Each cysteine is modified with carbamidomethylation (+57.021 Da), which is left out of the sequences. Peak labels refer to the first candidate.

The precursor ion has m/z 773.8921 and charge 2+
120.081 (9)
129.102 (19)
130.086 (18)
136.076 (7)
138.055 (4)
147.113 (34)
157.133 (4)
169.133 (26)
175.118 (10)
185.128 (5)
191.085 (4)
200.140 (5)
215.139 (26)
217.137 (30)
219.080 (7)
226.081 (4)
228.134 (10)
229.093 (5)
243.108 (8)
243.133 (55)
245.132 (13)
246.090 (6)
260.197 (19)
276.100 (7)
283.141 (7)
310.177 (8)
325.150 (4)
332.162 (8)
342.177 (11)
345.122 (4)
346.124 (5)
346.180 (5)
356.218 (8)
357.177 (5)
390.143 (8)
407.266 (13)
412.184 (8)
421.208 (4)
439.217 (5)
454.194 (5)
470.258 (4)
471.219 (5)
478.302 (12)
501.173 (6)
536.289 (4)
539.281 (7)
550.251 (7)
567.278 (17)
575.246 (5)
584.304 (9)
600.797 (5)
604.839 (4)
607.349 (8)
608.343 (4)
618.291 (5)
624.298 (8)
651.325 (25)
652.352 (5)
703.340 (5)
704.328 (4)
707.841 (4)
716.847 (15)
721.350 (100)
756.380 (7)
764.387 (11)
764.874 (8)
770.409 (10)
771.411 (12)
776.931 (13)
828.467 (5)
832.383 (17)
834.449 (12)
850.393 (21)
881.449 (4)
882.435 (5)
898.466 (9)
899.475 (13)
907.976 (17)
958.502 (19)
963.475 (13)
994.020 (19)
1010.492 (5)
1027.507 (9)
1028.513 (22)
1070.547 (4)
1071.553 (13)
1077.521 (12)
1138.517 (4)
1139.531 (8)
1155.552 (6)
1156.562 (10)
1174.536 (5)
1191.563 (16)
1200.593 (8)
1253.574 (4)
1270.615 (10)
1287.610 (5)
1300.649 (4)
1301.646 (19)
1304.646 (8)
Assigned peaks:
  721.350 y6+
  243.133 b2+
  147.113 y1+
  215.139 a2+
  850.393 y7+
  129.102 y1-H2O+
  130.086 y1-NH3+
  832.383 y7-H2O+
  567.278 y4+
  1191.563 y10+
  963.475 y8+
  1077.521 y9+
  342.177 internal LNN
  584.304 b5+
  310.177 y2+
  412.184 internal EPGQ
  1304.646 y11+
  356.218 b3+
  624.298 y5+
  550.251 y4-NH3+
  136.076 imm. Y
  283.141 internal PGQ
  357.177 internal ELN
  1287.610 y11-NH3+
  575.246 internal PGQEY
  471.219 internal ELNN
  1174.536 y10-NH3+
  703.340 y6-H2O+
  439.217 y3+
  421.208 y3-H2O+
  704.328 y6-NH3+
  470.258 b4+
Leading candidate: IELNNLEPGQEYK, very strong
Modified residues: none
Theoretical neutral mass: 1545.7675 Da
Explained intensity: 43%
Bond coverage: 11 of 12
From protein: non-specific serine/threonine protein kinase (PSYICH_LOCUS4557, A0A9P0CR31)
Species: Psylliodes chrysocephalus
Residues the ladder does not order: I1-E2
Probably co-isolated: SGMNQEQYEAFIK, 2+, precursor 772.85. Ions: y2+ 260.197, b3+ 276.100, b4+ 390.143, y3+ 407.266, y4+ 478.302, y6+ 770.409, y7+ 898.466, y8+ 1027.507

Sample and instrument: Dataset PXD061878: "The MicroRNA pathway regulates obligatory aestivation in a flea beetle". Organism: Psylliodes chrysocephalus. Sample conditions: material: whole body, adult females (pool of 4). Enzyme: trypsin. Precursors were fragmented using HCD; instrument: Q Exactive.